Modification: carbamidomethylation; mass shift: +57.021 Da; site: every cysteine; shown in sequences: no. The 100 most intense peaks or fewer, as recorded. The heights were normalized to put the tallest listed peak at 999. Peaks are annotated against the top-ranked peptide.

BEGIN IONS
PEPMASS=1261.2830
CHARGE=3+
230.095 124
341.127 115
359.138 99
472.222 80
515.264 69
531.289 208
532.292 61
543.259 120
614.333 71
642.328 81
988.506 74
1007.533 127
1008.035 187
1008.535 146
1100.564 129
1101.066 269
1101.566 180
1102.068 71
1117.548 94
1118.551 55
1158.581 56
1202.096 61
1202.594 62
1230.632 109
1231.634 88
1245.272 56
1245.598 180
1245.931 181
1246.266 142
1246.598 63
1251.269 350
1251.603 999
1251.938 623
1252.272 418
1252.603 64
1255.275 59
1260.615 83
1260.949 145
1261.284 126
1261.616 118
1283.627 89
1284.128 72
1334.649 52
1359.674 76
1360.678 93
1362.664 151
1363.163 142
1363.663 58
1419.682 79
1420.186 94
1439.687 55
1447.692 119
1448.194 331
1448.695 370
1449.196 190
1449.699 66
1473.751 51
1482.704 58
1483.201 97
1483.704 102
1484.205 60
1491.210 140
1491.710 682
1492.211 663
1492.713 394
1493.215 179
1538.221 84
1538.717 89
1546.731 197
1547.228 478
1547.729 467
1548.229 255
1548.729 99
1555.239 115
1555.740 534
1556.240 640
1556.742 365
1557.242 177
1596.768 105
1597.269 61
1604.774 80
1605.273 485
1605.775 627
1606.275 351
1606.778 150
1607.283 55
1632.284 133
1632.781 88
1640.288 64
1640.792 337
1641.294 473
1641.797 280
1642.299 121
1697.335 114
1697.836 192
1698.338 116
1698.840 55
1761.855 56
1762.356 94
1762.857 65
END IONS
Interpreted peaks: 531.289 -> y4, 988.506 -> y8, 1117.548 -> y9, 1230.632 -> y10, 1359.674 -> y11, 1008.035 -> y17(2+), 1101.066 -> y19(2+), 1158.581 -> y20(2+), 1202.096 -> y21(2+), 1283.627 -> y22(2+), 1362.664 -> y24(2+), 1419.682 -> y25(2+), 1448.194 -> y26(2+), 1491.710 -> y27(2+), 1555.740 -> y28(2+), 1605.273 -> y29(2+), 1640.792 -> y30(2+), 1697.335 -> y31(2+), 1761.855 -> y32(2+), 1439.687 -> y26-17(2+), 1482.704 -> y27-18(2+), 1546.731 -> y28-18(2+), 1547.228 -> y28-17(2+), 1632.284 -> y30-17(2+), 1261.284 -> precursor(3+), 532.292 -> y4 iso1, 1008.535 -> y17(2+) iso1, 1101.566 -> y19(2+) iso1, 1102.068 -> y19(2+) iso2, 1118.551 -> y9 iso1, 1202.594 -> y21(2+) iso1, 1231.634 -> y10 iso1, 1261.616 -> precursor(3+) iso1, 1284.128 -> y22(2+) iso1, 1360.678 -> y11 iso1, 1363.163 -> y24(2+) iso1, 1363.663 -> y24(2+) iso2, 1420.186 -> y25(2+) iso1, 1448.695 -> y26(2+) iso1, 1449.196 -> y26(2+) iso2, 1449.699 -> y26(2+) iso3, 1483.201 -> y27-18(2+) iso1, 1483.704 -> y27-18(2+) iso2, 1484.205 -> y27-18(2+) iso3, 1492.211 -> y27(2+) iso1, 1492.713 -> y27(2+) iso2, 1493.215 -> y27(2+) iso3, 1547.729 -> y28-17(2+) iso1, 1548.229 -> y28-17(2+) iso2, 1548.729 -> y28-17(2+) iso3, 1556.240 -> y28(2+) iso1, 1556.742 -> y28(2+) iso2, 1557.242 -> y28(2+) iso3, 1605.775 -> y29(2+) iso1, 1606.275 -> y29(2+) iso2, 1606.778 -> y29(2+) iso3, 1632.781 -> y30-17(2+) iso1, 1641.294 -> y30(2+) iso1, 1641.797 -> y30(2+) iso2, 1642.299 -> y30(2+) iso3, 1697.836 -> y31(2+) iso1, 1698.338 -> y31(2+) iso2, 1698.840 -> y31(2+) iso3, 1762.356 -> y32(2+) iso1, 1762.857 -> y32(2+) iso2
Candidate sequences:
* MKELAVQSGNGTYSDADRGSIQ(+0.98)IEIEQLTDEINR (near certain)
Formula: C157H257N45O61S
Intensity explained: 71%
Residues the ladder does not order: M1-K2, G11-T12, A16-D17, R18-I23, Q27-D30, E31-R34

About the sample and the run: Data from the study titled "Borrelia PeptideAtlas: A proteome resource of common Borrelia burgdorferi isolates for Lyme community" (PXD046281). Taxon: Borreliella burgdorferi. Recorded for this sample: run type: fraction series; strain: B31-5A4; extract: total proteome, high pH reversed-phase fractionation; fraction: fraction 14.